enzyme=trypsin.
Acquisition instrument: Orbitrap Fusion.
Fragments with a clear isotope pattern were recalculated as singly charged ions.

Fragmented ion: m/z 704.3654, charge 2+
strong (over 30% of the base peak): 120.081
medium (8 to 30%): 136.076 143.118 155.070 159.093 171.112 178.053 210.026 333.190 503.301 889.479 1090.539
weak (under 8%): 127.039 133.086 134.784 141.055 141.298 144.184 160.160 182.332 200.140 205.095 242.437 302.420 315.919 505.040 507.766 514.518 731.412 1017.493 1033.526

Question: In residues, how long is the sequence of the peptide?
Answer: The peptide is 14 residues long.

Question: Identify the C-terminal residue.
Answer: Residue: lysine (K).

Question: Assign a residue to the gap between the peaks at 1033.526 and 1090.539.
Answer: That is a gap of 57.013, so it matches glycine (G) (residue mass 57.021).

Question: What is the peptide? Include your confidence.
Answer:
#1 GLFGGSSAVEGLWK - 99%

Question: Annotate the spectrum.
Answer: 333.19 (y2), 503.30 (y4), 731.41 (y6), 889.48 (y8), 1033.53 (y10), 1090.54 (y11), 171.11 (b2), 143.12 (a2), 205.10 (internal FG), 120.08 (imm. F), 159.09 (imm. W)

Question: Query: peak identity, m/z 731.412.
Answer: m/z: 731.412 | Ion: y6 | Description: the last 6 residues (VEGLWK), charge 1+

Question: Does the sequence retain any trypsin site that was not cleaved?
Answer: It has none.

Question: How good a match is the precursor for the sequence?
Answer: The theoretical m/z is 704.3670, which gives an error of -2.2 ppm.